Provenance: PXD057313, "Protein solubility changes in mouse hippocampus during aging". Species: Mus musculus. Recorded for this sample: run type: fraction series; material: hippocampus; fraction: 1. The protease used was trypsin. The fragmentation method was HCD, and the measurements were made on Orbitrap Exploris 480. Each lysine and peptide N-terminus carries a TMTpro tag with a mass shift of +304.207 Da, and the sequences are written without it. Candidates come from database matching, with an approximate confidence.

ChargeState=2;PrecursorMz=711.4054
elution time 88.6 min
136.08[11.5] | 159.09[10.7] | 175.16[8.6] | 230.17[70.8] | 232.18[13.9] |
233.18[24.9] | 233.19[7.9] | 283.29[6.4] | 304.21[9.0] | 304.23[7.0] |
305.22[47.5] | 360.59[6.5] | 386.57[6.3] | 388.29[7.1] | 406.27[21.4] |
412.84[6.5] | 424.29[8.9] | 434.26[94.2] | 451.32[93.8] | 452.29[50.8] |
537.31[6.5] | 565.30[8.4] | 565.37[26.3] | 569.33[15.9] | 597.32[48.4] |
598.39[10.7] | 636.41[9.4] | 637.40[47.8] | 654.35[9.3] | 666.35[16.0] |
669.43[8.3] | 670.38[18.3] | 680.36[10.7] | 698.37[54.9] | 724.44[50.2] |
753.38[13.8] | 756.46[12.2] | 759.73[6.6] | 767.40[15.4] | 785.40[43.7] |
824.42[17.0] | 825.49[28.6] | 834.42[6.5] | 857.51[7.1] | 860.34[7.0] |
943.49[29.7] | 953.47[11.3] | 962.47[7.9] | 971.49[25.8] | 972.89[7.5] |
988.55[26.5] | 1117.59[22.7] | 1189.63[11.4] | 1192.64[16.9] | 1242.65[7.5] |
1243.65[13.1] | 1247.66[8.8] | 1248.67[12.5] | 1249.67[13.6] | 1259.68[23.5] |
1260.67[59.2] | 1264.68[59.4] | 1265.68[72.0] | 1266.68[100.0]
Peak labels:
y1	451.32
y2	598.39
y3	669.43
y4	756.46
y5	857.51
y6	988.55
b1	434.26
b2	565.30
b3	666.35
b4	753.38
b5	824.42
b6	971.49
b6-H2O	953.47
a1	406.27
a2	537.31
a6	943.49
tag ion	305.22
Best hit: EMTSAFK (very high, 99%)
Theoretical neutral mass: 1420.7881 Da
Matched intensity: 29%
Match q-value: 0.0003
Protein: Methylcrotonoyl-CoA carboxylase subunit alpha, mitochondrial (Mccc1, Q99MR8)
Location: 517-523
Organism: Mus musculus
Residues whose order the peaks leave open: none